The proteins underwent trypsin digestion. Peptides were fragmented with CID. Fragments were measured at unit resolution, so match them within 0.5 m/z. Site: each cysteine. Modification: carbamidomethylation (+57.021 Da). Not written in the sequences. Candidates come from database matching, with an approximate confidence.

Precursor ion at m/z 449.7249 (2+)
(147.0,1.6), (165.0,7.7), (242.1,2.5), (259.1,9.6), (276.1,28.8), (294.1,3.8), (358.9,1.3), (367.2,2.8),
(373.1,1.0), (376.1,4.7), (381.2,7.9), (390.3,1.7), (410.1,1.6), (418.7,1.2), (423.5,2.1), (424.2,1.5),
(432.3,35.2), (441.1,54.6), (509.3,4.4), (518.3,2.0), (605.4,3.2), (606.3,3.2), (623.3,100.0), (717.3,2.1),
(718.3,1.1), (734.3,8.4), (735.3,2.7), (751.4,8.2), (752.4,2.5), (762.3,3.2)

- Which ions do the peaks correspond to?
  y5 (623.3), p-H2O²⁺ (441.1), b2 (276.1), b2-NH3 (259.1), b6-H2O or y6-NH3 (734.3), y6 (751.4), y3 (381.2), y6²⁺ (376.1), y4 (509.3), y2 (294.1), y6-H2O²⁺ (367.2), b6 (752.4), b4 (518.3)

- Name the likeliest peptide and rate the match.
  * FQNQSFK (99%)

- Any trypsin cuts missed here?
  None.

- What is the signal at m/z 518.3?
  m/z 518.3 is identified as b4, representing the first 4 residues (FQNQ), charge 1+.